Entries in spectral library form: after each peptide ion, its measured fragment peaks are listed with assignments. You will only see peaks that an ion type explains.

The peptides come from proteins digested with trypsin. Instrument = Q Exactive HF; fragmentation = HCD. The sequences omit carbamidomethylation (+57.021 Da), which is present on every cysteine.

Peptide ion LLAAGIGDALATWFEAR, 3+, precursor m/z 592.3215
143.12 383 internal GI-28
157.13 155 internal LA-28
159.09 597 W immonium
171.11 209 internal GI
175.12 464 y1
185.13 181 internal LA
199.18 813 a2
200.10 201 internal AAG
227.18 422 b2
246.16 535 y2
256.16 128 internal LAA
298.21 202 b3
313.19 151 internal LAAG
346.16 138 y5-17(2+)
375.20 234 y3
398.28 125 a5
426.27 135 b5
522.27 999 y4
708.35 796 y5
711.40 171 b8
782.44 271 b9
809.40 969 y6
862.42 316 y7-18
880.43 848 y7
993.52 167 y8
1161.56 151 y10-18
1218.58 239 y11-18
1236.60 175 y11
Estimated probability: 99%